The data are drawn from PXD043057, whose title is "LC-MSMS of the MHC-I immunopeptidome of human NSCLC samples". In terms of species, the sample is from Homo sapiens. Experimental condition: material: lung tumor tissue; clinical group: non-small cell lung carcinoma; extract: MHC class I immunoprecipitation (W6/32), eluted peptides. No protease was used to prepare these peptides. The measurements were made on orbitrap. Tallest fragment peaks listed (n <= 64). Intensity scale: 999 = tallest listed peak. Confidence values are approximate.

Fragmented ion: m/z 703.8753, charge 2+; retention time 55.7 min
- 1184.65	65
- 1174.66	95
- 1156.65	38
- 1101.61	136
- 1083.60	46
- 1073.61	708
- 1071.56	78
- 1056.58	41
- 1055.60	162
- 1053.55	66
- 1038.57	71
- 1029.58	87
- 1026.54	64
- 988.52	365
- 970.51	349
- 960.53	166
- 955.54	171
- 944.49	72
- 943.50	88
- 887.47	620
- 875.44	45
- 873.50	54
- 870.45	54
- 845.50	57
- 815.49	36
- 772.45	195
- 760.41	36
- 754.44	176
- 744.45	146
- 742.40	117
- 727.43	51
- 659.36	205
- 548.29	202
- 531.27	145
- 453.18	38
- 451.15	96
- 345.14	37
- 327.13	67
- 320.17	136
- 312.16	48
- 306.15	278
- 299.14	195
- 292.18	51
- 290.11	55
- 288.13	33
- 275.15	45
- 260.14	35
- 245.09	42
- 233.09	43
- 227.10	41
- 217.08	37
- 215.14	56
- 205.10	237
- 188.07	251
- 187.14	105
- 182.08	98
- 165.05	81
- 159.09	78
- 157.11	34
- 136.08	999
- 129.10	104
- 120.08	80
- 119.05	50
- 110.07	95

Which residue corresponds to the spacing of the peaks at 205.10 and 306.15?
Observed 101.05, residue mass 101.05, matched to threonine (T).

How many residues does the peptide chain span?
Length: 11 residues.

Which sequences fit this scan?
RYPNKLDTITW, 99%

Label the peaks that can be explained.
{"y(1)": 205.10, "y(2)": 306.15, "b(2)": 320.17, "b(4)": 531.27, "b(5)": 659.36, "b(6)": 772.45, "b(7)": 887.47, "b(8)": 988.52, "b(9)": 1101.61, "y(2)-H2O": 288.13, "b(6)-H2O": 754.44, "b(7)-NH3": 870.45, "b(8)-H2O": 970.51, "b(9)-H2O": 1083.60, "b(10)-H2O": 1184.65, "a(2)": 292.18, "a(6)": 744.45, "a(8)": 960.53, "a(9)": 1073.61, "int(TI-CO)": 187.14, "int(TI)": 215.14, "int(DT)": 217.08, "imm Y": 136.08, "imm W": 159.09}

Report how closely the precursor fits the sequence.
Compared with the calculated m/z (703.8750), the error amounts to +0.5 ppm.

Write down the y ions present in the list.
y1 and y2.

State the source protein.
Lysophosphatidylcholine acyltransferase 1 (LPCAT1, Q8NF37), residues 237 to 247.

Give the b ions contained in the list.
b2, b4, b5, b6, b7, b8 and b9.